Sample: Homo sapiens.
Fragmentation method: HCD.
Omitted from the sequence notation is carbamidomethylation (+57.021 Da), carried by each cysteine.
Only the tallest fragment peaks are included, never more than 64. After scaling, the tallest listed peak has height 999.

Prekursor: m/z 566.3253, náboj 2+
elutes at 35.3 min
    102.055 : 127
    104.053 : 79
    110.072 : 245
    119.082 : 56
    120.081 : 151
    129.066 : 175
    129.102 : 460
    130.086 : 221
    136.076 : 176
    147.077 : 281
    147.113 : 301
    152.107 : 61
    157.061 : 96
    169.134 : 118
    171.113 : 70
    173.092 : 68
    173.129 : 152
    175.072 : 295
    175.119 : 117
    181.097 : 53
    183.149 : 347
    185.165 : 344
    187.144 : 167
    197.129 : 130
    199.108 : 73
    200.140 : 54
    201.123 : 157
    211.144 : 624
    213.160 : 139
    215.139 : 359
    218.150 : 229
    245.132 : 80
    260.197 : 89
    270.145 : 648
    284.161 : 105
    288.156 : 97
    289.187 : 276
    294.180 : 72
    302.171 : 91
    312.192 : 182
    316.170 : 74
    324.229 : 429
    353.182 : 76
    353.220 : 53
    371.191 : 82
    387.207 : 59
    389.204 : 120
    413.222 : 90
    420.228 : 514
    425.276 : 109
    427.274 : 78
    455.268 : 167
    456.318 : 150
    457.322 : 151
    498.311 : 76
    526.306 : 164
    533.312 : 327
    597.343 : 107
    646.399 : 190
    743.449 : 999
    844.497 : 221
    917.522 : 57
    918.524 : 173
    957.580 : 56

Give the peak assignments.
| m/z | ion |
|---|---|
| 147.113 | y(1) +K |
| 218.150 | y(2) +A |
| 289.187 | y(3) +A |
| 420.228 | y(4) +M |
| 533.312 | y(5) +I |
| 646.399 | y(6) +L |
| 743.449 | y(7) +P |
| 844.497 | y(8) +T |
| 957.580 | y(9) +L |
| 175.072 | b(2) +SS |
| 288.156 | b(3) +L |
| 389.204 | b(4) +T |
| 129.102 | y(1)-H2O |
| 130.086 | y(1)-NH3 |
| 200.140 | y(2)-H2O |
| 201.123 | y(2)-NH3 |
| 157.061 | b(2)-H2O |
| 270.145 | b(3)-H2O |
| 371.191 | b(4)-H2O |
| 147.077 | a(2) |
| 171.113 | int(TP-CO) |
| 181.097 | int(TP-H2O) |
| 183.149 | int(PL-CO) |
| 187.144 | int(LT-CO) |
| 197.129 | int(LT-H2O) |
| 199.108 | int(TP) |
| 211.144 | int(PL) |
| 215.139 | int(LT) |
| 245.132 | int(IM) |
| 284.161 | int(SLT-H2O) |
| 294.180 | int(LTP-H2O) |
| 302.171 | int(SLT) |
| 312.192 | int(LTP) |
| 316.170 | int(IMA) |
| 324.229 | int(PLI) |
| 387.207 | int(IMAA) |
| 425.276 | int(LTPL) |
| 455.268 | int(PLIM) |
| 526.306 | int(PLIMA) |
| 597.343 | int(PLIMAA) |
| 104.053 | imm. M |

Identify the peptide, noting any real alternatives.
* SSLTPLIMAAK, 99%

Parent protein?
Serine/threonine-protein kinase PAK 2 (PAK2, Q13177), residues 507 to 517.

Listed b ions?
b2, b3 and b4.

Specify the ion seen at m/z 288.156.
Peak at m/z 288.156, assigned b(3): the first 3 residues (SSL), charge 1+.

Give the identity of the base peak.
The peak at m/z 743.449 is assigned to y(7), which represents the last 7 residues (PLIMAAK), charge 1+.